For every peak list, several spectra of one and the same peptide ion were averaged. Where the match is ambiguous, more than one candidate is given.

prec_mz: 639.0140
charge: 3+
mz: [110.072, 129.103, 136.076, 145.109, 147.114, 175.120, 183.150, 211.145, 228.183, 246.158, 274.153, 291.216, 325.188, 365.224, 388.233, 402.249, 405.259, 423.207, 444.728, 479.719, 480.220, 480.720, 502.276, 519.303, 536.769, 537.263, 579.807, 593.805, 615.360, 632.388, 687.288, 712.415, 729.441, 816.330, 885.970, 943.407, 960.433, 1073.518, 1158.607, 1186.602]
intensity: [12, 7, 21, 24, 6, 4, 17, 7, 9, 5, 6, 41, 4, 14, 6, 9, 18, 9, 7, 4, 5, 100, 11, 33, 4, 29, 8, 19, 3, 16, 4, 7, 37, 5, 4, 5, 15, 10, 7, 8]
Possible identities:
#1 (itraq4)-EWNRDDLLPLNNK(itraq4) | 0.99
Modified residues: an iTRAQ 4-plex tag on the N-terminus and an iTRAQ 4-plex tag on K13
Elemental formula: C79[13C]6H135N23[15N]2O25
Theoretical neutral mass: 1914.0203 Da
Intensity explained: 81%
Cleavages seen: 9 of 12
Residues whose order the peaks leave open: W2-D5
Fragment ions: 480.720 (b6++), 291.216 (y1+), 729.441 (y5+), 519.303 (y3+), 537.263 (b7++), 145.109 (tag ion), 593.805 (b8++), 405.259 (y2+), 183.150 (int. LP-CO), 632.388 (y4+), 960.433 (b6+), 365.224 (y5++), 502.276 (y3-NH3+), 1073.518 (b7+), 423.207 (b5++), 1186.602 (b8+), 211.145 (int. LP), 1158.607 (a8+), 712.415 (y5-NH3+), 274.153 (b1+), 388.233 (y2-NH3+), 246.158 (a1+), 943.407 (b6-NH3+), 325.188 (int. PLN), 615.360 (y4-NH3+)

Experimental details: The sample material stems from Plasmodium falciparum. These are HCD spectra.